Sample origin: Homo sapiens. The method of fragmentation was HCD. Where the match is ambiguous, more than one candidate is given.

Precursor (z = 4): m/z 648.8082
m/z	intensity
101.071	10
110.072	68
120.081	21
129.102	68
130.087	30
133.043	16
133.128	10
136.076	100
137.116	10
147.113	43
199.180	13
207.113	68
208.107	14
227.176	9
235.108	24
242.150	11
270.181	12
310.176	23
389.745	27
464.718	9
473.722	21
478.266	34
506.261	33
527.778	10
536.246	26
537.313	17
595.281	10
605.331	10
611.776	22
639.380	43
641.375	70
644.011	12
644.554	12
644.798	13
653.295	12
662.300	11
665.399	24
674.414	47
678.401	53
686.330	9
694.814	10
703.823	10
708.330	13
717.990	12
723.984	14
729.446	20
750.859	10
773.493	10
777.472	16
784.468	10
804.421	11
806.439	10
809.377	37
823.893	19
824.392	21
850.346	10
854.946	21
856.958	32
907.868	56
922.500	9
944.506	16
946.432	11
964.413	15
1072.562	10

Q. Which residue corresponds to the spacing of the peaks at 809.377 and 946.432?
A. A residue mass of 137.059, that of histidine (H), matches the observed gap of 137.055.

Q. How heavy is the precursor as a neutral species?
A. 2591.204 Da [(m/z − 1.00728) × 4].

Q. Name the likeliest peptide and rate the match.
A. RTYDATTHFETTC(cam)DDIKNIYK 0.99

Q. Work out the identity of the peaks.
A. 110.072 (immonium H), 120.081 (immonium F), 129.102 (y1-H2O), 130.087 (y1-NH3), 133.043 (immonium C(cam)), 136.076 (immonium Y), 147.113 (y1), 310.176 (y2), 389.745 (y6(2+)), 464.718 (b8-H2O(2+)), 473.722 (b8(2+)), 536.246 (b4), 595.281 (y14(3+)), 611.776 (b10(2+)), 644.554 (prec-NH3(4+)), 653.295 (b11-H2O(2+)), 662.300 (b11(2+)), 665.399 (y5), 686.330 (y17(3+)), 703.823 (b12-H2O(2+)), 708.330 (b6), 723.984 (b18(3+)), 809.377 (b7), 823.893 (y13(2+)), 824.392 (y13(2+) iso1), 850.346 (b14(2+)), 907.868 (b15(2+)), 946.432 (b8), 964.413 (b16(2+))

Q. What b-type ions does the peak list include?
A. b4, b6, b7, b8, b10, b11, b14, b15, b16 and b18.

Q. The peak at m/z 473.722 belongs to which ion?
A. The ion b8(2+) accounts for m/z 473.722: the first 8 residues (RTYDATTH), charge 2+.